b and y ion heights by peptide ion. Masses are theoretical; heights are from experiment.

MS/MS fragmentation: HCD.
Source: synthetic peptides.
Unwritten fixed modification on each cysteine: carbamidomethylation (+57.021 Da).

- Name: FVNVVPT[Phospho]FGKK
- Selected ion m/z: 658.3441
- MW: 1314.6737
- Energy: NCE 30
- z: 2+
Product m/z	Abund (%)	Ion
147.1128	13	y1
247.1441	54	b2
275.2078	2	y2
332.2292	4	y3
361.1870	100	b3
428.7201	2	y7²⁺
460.2554	74	b4
479.2976	15	y4
535.2757	12	y9²⁺
559.3239	19	b5
584.8099	6	y10²⁺
757.3644	90	y6
856.4329	60	y7
955.5012	21	y8
1069.5442	57	y9
1168.6125	2	y10

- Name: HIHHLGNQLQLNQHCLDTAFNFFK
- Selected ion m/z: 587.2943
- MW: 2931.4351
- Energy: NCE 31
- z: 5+
Product m/z	Abund (%)	Ion
147.1128	13	y1
251.1503	13	b2
263.1377	4	b4²⁺
294.1812	19	y2
313.1632	3	b8³⁺
319.6797	4	b5²⁺
348.1904	3	b6²⁺
351.6841	5	y5²⁺
387.2027	2	y6²⁺
388.2092	4	b3
405.2119	20	b7²⁺
441.2496	15	y3
469.2412	100	b8²⁺
525.2681	9	b4
525.7832	26	b9²⁺
555.2925	29	y4
557.6256	2	b14³⁺
589.8125	25	b10²⁺
610.9691	6	b15³⁺
638.3521	6	b5
646.3546	6	b11²⁺
648.6638	2	b16³⁺
687.0062	13	b17³⁺
695.3736	3	b6
700.3268	5	y11²⁺
702.3610	40	y5
703.3760	21	b12²⁺
720.6887	2	b18³⁺
767.4053	10	b13²⁺
773.3981	12	y6
793.3906	1	b20³⁺
809.4165	5	b7
821.3776	4	y13²⁺
835.9348	2	b14²⁺
874.4457	7	y7
877.9196	6	y14²⁺
937.4751	4	b8
972.4921	2	b16²⁺
989.4727	3	y8
1030.0056	3	b17²⁺
1050.5592	4	b9
1102.5568	1	y9
1262.5874	3	y10

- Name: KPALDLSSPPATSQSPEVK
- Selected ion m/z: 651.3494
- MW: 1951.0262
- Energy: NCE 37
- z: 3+
Product m/z	Abund (%)	Ion
147.1128	35	y1
226.1550	12	b2
246.1812	51	y2
297.1921	9	b3
319.6972	3	b6²⁺
344.1872	2	y6²⁺
363.2133	3	b7²⁺
375.2238	4	y3
410.2762	14	b4
472.2766	91	y4
522.2720	18	y10²⁺
525.3031	45	b5
559.3086	51	y5
570.7984	58	y11²⁺
638.3872	26	b6
687.3672	16	y6
725.4192	24	b7
774.3992	46	y7
812.4512	100	b8
875.4469	55	y8
909.5040	4	b9
946.4840	37	y9
1043.5367	77	y10
1077.5939	5	b11
1140.5895	9	y11

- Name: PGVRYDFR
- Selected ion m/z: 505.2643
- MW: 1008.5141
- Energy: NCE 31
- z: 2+
Product m/z	Abund (%)	Ion
155.0815	3	b2
175.1190	8	y1
322.1874	100	y2
410.2510	3	b4
600.2776	1	y4
688.3413	83	b6
835.4097	3	b7

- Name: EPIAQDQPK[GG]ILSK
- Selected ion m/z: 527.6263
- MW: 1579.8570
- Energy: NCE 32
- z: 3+
Product m/z	Abund (%)	Ion
147.1128	13	y1
234.1448	34	y2
347.2289	21	y3
400.2554	55	y6²⁺
460.3130	21	y4
621.3461	13	y10²⁺
654.3093	3	b6
677.8881	4	y11²⁺
702.4509	8	y5
799.5036	100	y6
927.5622	6	y7
1042.5891	26	y8
1170.6477	2	y9

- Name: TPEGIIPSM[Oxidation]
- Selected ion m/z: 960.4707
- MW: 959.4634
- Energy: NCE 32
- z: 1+
Product m/z	Abund (%)	Ion
166.0532	12	y1
199.1077	12	b2
253.0853	23	y2
328.1503	8	b3
350.1380	96	y3
385.1718	52	b4
463.2221	24	y4
498.2558	100	b5
611.3399	30	b6

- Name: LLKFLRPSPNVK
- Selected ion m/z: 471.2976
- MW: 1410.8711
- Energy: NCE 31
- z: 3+
Product m/z	Abund (%)	Ion
147.1128	17	y1
227.1754	8	b2
246.1812	5	y2
386.2656	2	b6²⁺
455.7771	6	y8²⁺
457.2769	3	y4
478.3080	1	b8²⁺
502.3388	2	b4
529.3113	38	y9²⁺
583.8558	6	b10²⁺
593.3588	100	y10²⁺
633.3901	2	b11²⁺
641.3617	6	y6
649.9008	36	y11²⁺
910.5469	1	y8
1057.6152	3	y9

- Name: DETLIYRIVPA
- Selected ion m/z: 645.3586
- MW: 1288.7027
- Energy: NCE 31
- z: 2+
Product m/z	Abund (%)	Ion
187.1077	100	y2
245.0768	17	b2
286.1761	3	y3
346.1245	13	b3
446.2322	8	b7²⁺
459.2086	5	b4
555.3613	3	y5
572.2926	2	b5
718.4246	17	y6
831.5087	23	y7
891.4570	10	b7
944.5928	10	y8
1004.5411	19	b8
1045.6405	7	y9
1103.6095	51	b9

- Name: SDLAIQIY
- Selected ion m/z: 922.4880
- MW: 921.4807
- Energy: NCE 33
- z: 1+
Product m/z	Abund (%)	Ion
182.0812	23	y1
295.1652	14	y2
316.1503	100	b3
387.1874	59	b4
423.2238	7	y3
500.2715	37	b5
628.3301	39	b6
741.4141	12	b7

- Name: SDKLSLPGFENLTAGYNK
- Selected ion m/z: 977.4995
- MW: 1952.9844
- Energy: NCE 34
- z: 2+
Product m/z	Abund (%)	Ion
147.1128	6	y1
203.0663	4	b2
261.1557	16	y2
331.1612	19	b3
424.2191	3	y3
444.2453	37	b4
481.2405	19	y4
531.2773	34	b5
552.2776	20	y5
644.3614	26	b6
653.3253	26	y6
766.4094	10	y7
880.4523	13	y8
1009.4949	4	y9
1156.5634	4	y10
1213.5848	12	y11
1310.6376	100	y12
1423.7216	8	y13
1510.7537	11	y14
1623.8376	4	y15